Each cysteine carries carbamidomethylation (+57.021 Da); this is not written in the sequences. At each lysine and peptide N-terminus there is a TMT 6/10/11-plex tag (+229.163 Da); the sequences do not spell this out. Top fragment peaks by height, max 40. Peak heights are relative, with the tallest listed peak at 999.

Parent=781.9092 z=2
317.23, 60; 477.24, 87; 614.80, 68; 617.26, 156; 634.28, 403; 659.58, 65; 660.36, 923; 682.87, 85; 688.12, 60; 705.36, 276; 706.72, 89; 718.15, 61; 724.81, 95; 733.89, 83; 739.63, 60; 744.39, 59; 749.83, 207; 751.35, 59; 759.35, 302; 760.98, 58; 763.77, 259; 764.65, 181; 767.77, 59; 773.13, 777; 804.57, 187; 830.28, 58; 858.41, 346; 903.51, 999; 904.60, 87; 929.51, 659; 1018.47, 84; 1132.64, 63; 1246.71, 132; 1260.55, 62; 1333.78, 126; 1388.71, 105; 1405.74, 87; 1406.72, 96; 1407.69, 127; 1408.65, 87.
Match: SNNDVVAPYAQR
Estimated probability: 99%
Modifications: only the fixed ones | Calculated mass: 1561.8052 Da | Precursor mass error: -0.8 ppm | Share of listed intensity explained: 73% | Protein: Glutamate dehydrogenase (PAPYR_7442, A0ABQ8UCY7) | Residues: 286-297 | Organism: Paratrimastix pyriformis | Measured neutral mass: 1561.804 Da | Cleavage: one end was not made by the enzyme
Peak labels: 317.23 [b1+]; 614.80 [y11-H2O++]; 617.26 [y5-NH3+]; 634.28 [y5+]; 660.36 [b4+]; 705.36 [y6+]; 759.35 [b5+]; 773.13 [parent-H2O++]; 804.57 [y7+]; 858.41 [b6+]; 903.51 [y8+]; 904.60 [y8+ 13C]; 929.51 [b7+]; 1018.47 [y9+]; 1132.64 [y10+]; 1246.71 [y11+]; 1260.55 [b10+]; 1388.71 [b11+]

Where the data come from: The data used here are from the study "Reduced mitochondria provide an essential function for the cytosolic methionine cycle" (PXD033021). Species: Paratrimastix pyriformis. The enzyme used for digestion was trypsin. Measured on Orbitrap Fusion (CID). MS2 resolution: low (0.5 m/z tolerance).